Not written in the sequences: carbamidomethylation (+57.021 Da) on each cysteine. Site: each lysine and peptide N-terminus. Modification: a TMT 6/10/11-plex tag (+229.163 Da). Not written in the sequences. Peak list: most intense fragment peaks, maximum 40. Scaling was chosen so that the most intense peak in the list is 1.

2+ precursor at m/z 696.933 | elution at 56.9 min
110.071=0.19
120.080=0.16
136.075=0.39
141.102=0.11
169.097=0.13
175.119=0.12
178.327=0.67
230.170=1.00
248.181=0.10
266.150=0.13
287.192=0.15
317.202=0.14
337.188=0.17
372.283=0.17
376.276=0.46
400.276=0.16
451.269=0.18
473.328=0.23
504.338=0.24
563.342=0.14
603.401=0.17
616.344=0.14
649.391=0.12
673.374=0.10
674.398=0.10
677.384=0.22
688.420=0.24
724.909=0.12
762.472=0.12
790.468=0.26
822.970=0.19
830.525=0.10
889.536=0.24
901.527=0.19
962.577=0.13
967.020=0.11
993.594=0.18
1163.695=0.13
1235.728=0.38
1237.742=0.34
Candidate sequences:
#1 GIYNLVQK (prob. 0.99)
Theoretical neutral mass: 1391.8542 Da
Matched intensity: 50%
Bond coverage: 7 of 7
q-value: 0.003
From protein: X-ray repair cross-complementing protein 6 (XRCC6, P12956)
Neutral mass: 1391.851 Da
Peptide ends: one end was not made by the enzyme
Order taken from the database: none
Matched peaks:
110.071=0.19 unassigned
120.080=0.16 unassigned
136.075=0.39 Imm-Y
141.102=0.11 unassigned
169.097=0.13 unassigned
175.119=0.12 unassigned
178.327=0.67 unassigned
230.170=1.00 intact tag
248.181=0.10 unassigned
266.150=0.13 unassigned
287.192=0.15 b1
317.202=0.14 unassigned
337.188=0.17 unassigned
372.283=0.17 a2
376.276=0.46 y1
400.276=0.16 b2
451.269=0.18 unassigned
473.328=0.23 unassigned
504.338=0.24 y2
563.342=0.14 b3
603.401=0.17 y3
616.344=0.14 unassigned
649.391=0.12 a4
673.374=0.10 unassigned
674.398=0.10 unassigned
677.384=0.22 b4
688.420=0.24 p-NH3²⁺
724.909=0.12 unassigned
762.472=0.12 a5
790.468=0.26 b5
822.970=0.19 unassigned
830.525=0.10 y5
889.536=0.24 b6
901.527=0.19 unassigned
962.577=0.13 unassigned
967.020=0.11 unassigned
993.594=0.18 y6
1163.695=0.13 unassigned
1235.728=0.38 unassigned
1237.742=0.34 unassigned

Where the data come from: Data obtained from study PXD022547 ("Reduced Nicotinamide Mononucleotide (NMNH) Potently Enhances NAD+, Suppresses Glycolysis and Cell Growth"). The biological source of the sample is Homo sapiens. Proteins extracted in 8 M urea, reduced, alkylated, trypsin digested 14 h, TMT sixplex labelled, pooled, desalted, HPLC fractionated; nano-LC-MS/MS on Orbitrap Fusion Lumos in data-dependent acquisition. The peptides result from digestion with trypsin. These are HCD spectra acquired on Orbitrap Fusion Lumos.